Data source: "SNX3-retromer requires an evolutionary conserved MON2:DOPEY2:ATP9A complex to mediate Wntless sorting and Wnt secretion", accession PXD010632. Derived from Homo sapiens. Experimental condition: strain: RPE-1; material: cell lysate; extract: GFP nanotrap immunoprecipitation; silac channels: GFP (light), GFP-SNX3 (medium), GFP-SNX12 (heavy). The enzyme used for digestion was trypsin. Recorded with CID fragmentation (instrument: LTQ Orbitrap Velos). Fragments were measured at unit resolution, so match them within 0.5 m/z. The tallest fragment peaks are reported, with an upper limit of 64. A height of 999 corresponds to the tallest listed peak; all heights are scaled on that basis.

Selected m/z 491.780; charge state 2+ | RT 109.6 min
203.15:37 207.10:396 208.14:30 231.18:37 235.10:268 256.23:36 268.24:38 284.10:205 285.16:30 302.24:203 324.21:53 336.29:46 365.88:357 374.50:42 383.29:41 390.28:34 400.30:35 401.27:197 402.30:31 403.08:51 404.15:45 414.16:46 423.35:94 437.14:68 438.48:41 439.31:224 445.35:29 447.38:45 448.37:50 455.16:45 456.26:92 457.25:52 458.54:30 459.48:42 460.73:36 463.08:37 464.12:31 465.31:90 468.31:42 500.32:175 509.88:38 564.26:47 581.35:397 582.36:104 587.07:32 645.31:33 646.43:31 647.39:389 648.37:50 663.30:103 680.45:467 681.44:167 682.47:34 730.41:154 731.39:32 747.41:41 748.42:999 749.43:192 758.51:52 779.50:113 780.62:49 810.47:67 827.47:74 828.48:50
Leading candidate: SFTFVVFK[+8.0142]
Conf.: 0.99
PTMs: a heavy SILAC label on K8
Share of listed intensity explained: 58%
Backbone bonds with an ion: 6 of 7
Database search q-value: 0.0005
From protein: Carnitine O-palmitoyltransferase 1, liver isoform (CPT1A, P50416)
Protein positions: 456-463
Precursor neutral mass: 981.545 Da
Residues the ladder does not order: S1-F2
Peaks accounted for: a2 = 207.10; b2 = 235.10; y2-H2O = 284.10; y2 = 302.24; b3 = 336.29; y6-H2O²⁺ = 365.88; y3-H2O = 383.29; y3 = 401.27; y3 M+1 = 402.30; y7-H2O²⁺ = 439.31; y4 = 500.32; b5-H2O = 564.26; y5 = 647.39; y5 M+1 = 648.37; b6-H2O = 663.30; y6-H2O = 730.41; y6 = 748.42; y6 M+1 = 749.43; b7-H2O = 810.47; b7 = 828.48